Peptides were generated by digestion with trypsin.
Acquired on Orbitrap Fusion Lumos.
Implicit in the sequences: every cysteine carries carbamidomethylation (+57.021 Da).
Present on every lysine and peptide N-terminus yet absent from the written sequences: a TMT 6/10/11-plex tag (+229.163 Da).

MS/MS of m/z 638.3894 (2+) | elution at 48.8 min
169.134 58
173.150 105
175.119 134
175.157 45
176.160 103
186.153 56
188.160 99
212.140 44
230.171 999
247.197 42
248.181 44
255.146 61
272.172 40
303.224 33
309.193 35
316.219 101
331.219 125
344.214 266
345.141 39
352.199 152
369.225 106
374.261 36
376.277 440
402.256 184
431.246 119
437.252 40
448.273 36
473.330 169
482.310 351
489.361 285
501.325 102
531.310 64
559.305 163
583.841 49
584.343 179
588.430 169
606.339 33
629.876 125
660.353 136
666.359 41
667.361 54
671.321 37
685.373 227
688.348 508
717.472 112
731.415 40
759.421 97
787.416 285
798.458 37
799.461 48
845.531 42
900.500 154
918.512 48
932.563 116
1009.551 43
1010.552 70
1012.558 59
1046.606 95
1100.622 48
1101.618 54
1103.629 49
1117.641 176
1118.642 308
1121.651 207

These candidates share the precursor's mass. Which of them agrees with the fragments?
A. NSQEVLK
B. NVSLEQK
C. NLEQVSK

A, namely NSQEVLK. Matching the b and y ions to the spectrum gives 12 for A, 4 for B and 4 for C.

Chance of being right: 0.99
Labelled peaks: 230.171 (tag ion); 688.348 (b(4)); 376.277 (y(1)); 787.416 (b(5)); 489.361 (y(2)); 344.214 (b(1)); 588.430 (y(3)); 559.305 (b(3)); 900.500 (b(6)); 660.353 (a(4)); 629.876 (prec-NH3²⁺); 431.246 (b(2)); 932.563 (y(6)); 717.472 (y(4)); 316.219 (a(1)); 759.421 (a(5)); 531.310 (a(3)); 845.531 (y(5)); 345.141 (internal SQE); 671.321 (b(4)-NH3)